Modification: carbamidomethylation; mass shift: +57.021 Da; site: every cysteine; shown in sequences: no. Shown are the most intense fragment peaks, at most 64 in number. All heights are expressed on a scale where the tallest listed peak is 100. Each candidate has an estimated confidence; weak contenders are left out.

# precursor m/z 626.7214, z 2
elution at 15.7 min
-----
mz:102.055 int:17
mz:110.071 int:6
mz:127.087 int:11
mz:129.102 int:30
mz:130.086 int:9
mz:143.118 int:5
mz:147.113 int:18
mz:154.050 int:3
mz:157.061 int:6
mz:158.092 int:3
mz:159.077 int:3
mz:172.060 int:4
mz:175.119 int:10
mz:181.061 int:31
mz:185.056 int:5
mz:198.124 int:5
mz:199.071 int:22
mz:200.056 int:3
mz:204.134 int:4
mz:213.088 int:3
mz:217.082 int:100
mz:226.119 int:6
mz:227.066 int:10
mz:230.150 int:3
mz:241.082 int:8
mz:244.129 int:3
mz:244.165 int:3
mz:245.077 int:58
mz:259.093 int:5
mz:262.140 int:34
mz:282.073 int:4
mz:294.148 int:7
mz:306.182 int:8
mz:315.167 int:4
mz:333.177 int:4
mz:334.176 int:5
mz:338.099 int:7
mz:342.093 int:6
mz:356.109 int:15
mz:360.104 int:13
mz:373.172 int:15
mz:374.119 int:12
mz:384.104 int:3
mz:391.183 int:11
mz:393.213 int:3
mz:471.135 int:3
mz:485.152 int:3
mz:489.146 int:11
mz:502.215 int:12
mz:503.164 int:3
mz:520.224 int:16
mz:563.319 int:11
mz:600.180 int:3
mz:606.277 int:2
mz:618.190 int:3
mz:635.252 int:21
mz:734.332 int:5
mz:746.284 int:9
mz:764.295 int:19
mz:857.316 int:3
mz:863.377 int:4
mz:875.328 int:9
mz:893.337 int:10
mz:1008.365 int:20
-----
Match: DEDEEDEEDK
Assignment confidence: almost certain, 99%
Other contenders: none close
PTMs: none
Explained intensity: 71%
Backbone bonds with an ion: 8 of 9
From protein: Calreticulin (CALR, P27797)
Location: 392-401
Organism: Homo sapiens
Measured neutral mass: 1251.428 Da
Order taken from the database: D1-E2
Fragment matches: 147.113 (y1) | 262.140 (y2) | 391.183 (y3) | 520.224 (y4) | 635.252 (y5) | 764.295 (y6) | 893.337 (y7) | 1008.365 (y8) | 245.077 (b2) | 360.104 (b3) | 489.146 (b4) | 618.190 (b5) | 129.102 (y1-H2O) | 130.086 (y1-NH3) | 244.129 (y2-H2O) | 373.172 (y3-H2O) | 502.215 (y4-H2O) | 746.284 (y6-H2O) | 875.328 (y7-H2O) | 227.066 (b2-H2O) | 342.093 (b3-H2O) | 471.135 (b4-H2O) | 600.180 (b5-H2O) | 217.082 (a2) | 241.082 (int(EE-H2O)) | 259.093 (int(EE)) | 356.109 (int(EDE-H2O)) | 374.119 (int(EDE)) | 503.164 (int(EDEE)) | 102.055 (imm E)

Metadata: Species: Homo sapiens. Recorded for this sample: clinical group: histologically normal; time: adult; material: CD4+ T cells; extract: SDS-PAGE gel protein fractionation; method: gel fractionation, LTQ Orbitrap Velos; fraction: 30. The digestion used trypsin. Fragmentation method: HCD.